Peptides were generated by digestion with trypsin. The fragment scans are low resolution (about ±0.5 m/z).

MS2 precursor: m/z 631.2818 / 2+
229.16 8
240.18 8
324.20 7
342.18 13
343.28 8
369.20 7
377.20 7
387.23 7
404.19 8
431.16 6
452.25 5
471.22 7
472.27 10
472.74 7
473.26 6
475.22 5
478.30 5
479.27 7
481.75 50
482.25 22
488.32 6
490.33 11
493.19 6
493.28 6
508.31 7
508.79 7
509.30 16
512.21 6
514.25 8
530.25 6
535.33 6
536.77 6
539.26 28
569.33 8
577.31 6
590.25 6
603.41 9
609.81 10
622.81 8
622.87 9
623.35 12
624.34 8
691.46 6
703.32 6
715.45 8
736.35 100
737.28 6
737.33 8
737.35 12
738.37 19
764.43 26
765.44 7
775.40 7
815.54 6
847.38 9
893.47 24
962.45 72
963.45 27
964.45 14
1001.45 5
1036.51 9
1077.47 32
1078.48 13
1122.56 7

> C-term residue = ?
Lysine (K)

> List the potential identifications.
  AIDPEPFDDDK: 0.99

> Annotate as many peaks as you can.
  369.20 a4+
  377.20 y3+
  475.22 y4-NH3+
  481.75 y8++
  508.31 b5-H2O+
  539.26 y9++
  623.35 b6+
  736.35 y6+
  737.28 y6+ 13C
  847.38 y7-H2O+
  962.45 y8+
  963.45 y8+ 13C
  1077.47 y9+
  1078.48 y9+ 13C